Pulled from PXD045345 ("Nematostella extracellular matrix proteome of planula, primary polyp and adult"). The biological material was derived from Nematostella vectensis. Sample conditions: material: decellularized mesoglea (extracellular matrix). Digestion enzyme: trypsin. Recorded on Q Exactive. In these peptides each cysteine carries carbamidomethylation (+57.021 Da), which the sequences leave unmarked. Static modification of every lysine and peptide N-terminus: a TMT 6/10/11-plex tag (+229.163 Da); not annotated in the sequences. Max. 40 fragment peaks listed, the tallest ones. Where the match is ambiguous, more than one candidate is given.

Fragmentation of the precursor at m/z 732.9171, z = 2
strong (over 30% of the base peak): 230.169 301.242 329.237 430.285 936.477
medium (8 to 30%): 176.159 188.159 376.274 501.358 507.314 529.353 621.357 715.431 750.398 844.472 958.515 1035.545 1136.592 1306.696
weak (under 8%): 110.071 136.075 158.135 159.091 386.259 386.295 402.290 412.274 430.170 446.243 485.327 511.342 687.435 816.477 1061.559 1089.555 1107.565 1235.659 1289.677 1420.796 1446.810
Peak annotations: 376.274 -> y_1 +K, 507.314 -> y_2 +M, 621.357 -> y_3 +N, 750.398 -> y_4 +E, 936.477 -> y_5 +W, 1035.545 -> y_6 +V, 1136.592 -> y_7 +T, 329.237 -> b_1 +V, 430.285 -> b_2 +T, 529.353 -> b_3 +V, 715.431 -> b_4 +W, 844.472 -> b_5 +E, 958.515 -> b_6 +N, 1089.555 -> b_7 +M, 412.274 -> b_2-H2O, 511.342 -> b_3-H2O, 301.242 -> a_1, 402.290 -> a_2, 501.358 -> a_3, 687.435 -> a_4, 816.477 -> a_5, 1061.559 -> a_7, 430.170 -> internal WEN, 159.091 -> imm(W), 230.169 -> intact tag
Leading candidate: VTVWENMK
Conf.: 0.99
Modifications: only the fixed ones | Molecular formula: C61[13C]8H111N13[15N]2O17S | Calculated monoisotopic mass: 1463.8212 Da | Precursor mass error: -1.1 ppm | Explained intensity: 82% | Cleavages seen: 7 of 7 | Protein: VWFA domain-containing protein (NEMVEDRAFT_v1g207953, A7S7E3) | Taxon: Nematostella vectensis | Order not fixed by the main ion series: none